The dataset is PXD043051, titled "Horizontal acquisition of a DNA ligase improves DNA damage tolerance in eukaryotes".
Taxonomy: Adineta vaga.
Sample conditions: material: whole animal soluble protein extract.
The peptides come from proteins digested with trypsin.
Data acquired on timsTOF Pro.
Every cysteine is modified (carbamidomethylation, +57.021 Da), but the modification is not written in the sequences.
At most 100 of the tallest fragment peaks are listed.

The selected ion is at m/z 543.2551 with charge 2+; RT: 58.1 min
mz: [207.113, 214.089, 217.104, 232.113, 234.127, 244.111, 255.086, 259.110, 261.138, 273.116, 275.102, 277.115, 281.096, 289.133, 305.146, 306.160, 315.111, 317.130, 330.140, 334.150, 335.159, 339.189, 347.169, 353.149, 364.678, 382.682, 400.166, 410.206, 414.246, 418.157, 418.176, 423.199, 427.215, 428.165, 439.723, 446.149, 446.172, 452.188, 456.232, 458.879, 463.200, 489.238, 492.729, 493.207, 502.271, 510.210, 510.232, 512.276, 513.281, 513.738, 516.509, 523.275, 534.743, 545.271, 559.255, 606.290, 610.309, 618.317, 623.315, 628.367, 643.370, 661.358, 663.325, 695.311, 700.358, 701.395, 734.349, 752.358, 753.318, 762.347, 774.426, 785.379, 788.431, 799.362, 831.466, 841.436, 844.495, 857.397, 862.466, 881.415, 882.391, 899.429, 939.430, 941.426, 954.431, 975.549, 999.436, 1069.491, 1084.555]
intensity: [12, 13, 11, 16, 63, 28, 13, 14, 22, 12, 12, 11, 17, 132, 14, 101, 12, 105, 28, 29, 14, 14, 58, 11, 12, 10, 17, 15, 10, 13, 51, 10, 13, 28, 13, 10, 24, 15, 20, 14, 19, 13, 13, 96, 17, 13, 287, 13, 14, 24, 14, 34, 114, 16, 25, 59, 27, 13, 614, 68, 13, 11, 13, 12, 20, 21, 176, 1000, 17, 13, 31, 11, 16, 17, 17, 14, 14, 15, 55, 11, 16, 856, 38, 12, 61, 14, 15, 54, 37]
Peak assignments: 347.17 y3 +GDR, 510.23 y4 +Y, 623.32 y5 +L, 752.36 y6 +E, 899.43 y7 +F, 463.20 b3 +WFE, 330.14 y3-17, 493.21 y4-17, 606.29 y5-17, 734.35 y6-18, 881.42 y7-18, 306.16 a2, 534.74 prec-17^2
Candidate peptides:
1. WFELYGDR [confident]
Elemental formula: C52H68N12O14; Monoisotopic mass: 1084.4978 Da; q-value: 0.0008; Order not shown by the fragments: G6-R8